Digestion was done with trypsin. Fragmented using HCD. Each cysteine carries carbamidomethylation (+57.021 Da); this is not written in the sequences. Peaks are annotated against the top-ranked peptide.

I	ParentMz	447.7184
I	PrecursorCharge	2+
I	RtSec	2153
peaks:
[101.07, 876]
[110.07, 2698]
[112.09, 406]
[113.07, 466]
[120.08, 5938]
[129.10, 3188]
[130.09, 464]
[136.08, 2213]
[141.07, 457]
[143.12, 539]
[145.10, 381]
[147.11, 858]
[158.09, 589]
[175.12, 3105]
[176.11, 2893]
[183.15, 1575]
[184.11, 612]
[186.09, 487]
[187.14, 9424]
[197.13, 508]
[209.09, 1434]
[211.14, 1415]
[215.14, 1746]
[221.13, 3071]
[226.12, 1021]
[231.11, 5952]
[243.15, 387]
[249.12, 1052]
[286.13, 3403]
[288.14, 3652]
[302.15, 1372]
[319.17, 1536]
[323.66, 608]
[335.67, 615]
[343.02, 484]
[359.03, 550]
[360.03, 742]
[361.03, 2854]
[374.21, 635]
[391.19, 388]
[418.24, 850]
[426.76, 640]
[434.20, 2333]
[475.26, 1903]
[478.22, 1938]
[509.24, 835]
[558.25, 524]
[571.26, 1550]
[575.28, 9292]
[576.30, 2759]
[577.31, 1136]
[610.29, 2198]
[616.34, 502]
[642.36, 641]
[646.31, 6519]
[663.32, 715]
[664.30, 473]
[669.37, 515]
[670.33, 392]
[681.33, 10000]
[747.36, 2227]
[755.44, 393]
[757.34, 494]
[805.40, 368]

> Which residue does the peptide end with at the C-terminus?
R (arginine).

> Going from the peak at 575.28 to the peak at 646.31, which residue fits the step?
A gap of 71.03 fits alanine (A), residue mass 71.04.

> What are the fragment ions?
y1 +R at 175.12 | y3 +SE at 391.19 | y4 +S at 478.22 | y5 +P at 575.28 | y5^2 at 288.14 | y6 +A at 646.31 | y6^2 at 323.66 | y7 +T at 747.36 | b2 +FT at 249.12 | y1-17 at 158.09 | y5-17 at 558.25 | b2-18 at 231.11 | b3-18 at 302.15 | a2 at 221.13 | imm R-17 at 112.09 | imm F at 120.08

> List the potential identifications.
FTAPSSER (99%)